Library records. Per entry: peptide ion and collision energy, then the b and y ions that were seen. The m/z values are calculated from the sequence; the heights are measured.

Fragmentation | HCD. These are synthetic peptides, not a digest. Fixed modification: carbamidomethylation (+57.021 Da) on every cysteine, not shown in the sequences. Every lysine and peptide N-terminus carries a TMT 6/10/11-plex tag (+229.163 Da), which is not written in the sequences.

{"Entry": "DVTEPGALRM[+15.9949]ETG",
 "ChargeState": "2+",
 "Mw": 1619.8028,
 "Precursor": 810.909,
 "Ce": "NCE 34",
 "mz": [177.087, 345.197, 444.266, 545.313, 584.830, 658.348, 674.356, 722.350, 722.869, 771.409, 773.393, 793.387, 828.430, 899.467, 947.461, 1012.551, 1076.504, 1177.552, 1276.620, 1444.730],
 "height": [10, 100, 42, 33, 33, 5, 97, 1, 4, 4, 2, 1, 13, 25, 11, 18, 1, 3, 2, 1],
 "ion": ["y2", "b1", "b2", "b3", "b9 2+", "b10 2+", "b4", "y6", "b11 2+", "b5", "b12 2+", "y7", "b6", "b7", "y9", "b8", "y10", "y11", "y12", "b11"]}

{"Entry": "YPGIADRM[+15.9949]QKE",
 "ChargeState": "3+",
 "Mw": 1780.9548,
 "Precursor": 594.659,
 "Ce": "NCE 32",
 "mz": [393.234, 468.760, 695.372, 780.412, 846.456],
 "height": [100, 33, 100, 67, 33],
 "ion": ["b1", "y5 2+", "y10 2+", "y4", "b6"]}

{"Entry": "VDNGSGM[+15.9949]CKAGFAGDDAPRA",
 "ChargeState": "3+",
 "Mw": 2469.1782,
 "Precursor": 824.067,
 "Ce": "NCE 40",
 "mz": [246.156, 329.239, 343.209, 414.246, 444.266, 529.273, 558.308, 615.330, 701.321, 702.362, 702.875, 759.383, 772.358, 776.387, 782.891, 885.439, 919.427, 976.448, 1047.485],
 "height": [3, 14, 39, 100, 31, 35, 6, 6, 6, 7, 8, 6, 4, 2, 3, 1, 3, 9, 7],
 "ion": ["y2", "b1", "y3", "y4", "b2", "y5", "b3", "b4", "y7", "b5", "y12 2+", "b6", "y8", "b11 2+", "y13 2+", "b13 2+", "y9", "y10", "y11"]}

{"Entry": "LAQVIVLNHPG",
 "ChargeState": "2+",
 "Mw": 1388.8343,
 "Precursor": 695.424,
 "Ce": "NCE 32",
 "mz": [173.092, 310.151, 343.254, 414.291, 424.194, 542.350, 609.382, 641.418, 657.908, 749.430, 754.502, 853.571, 966.655, 1047.595, 1080.698, 1217.757],
 "height": [38, 12, 12, 4, 5, 12, 35, 35, 10, 3, 55, 66, 53, 7, 100, 14],
 "ion": ["y2", "y3", "b1", "b2", "y4", "b3", "b9 2+", "b4", "b10 2+", "y7", "b5", "b6", "b7", "y10", "b8", "b9"]}

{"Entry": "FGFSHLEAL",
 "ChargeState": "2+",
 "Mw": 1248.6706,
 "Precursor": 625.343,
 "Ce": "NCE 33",
 "mz": [132.102, 203.139, 332.182, 377.239, 403.213, 434.260, 445.266, 459.755, 524.277, 559.795, 581.328, 582.325, 668.361, 669.357, 805.419, 918.503],
 "height": [3, 4, 1, 1, 100, 1, 1, 35, 89, 37, 6, 2, 29, 7, 19, 3],
 "ion": ["y1", "y2", "y3", "b1", "b5 2+", "b2", "y4", "b6 2+", "b7 2+", "b8 2+", "b3", "y5", "b4", "y6", "b5", "b6"]}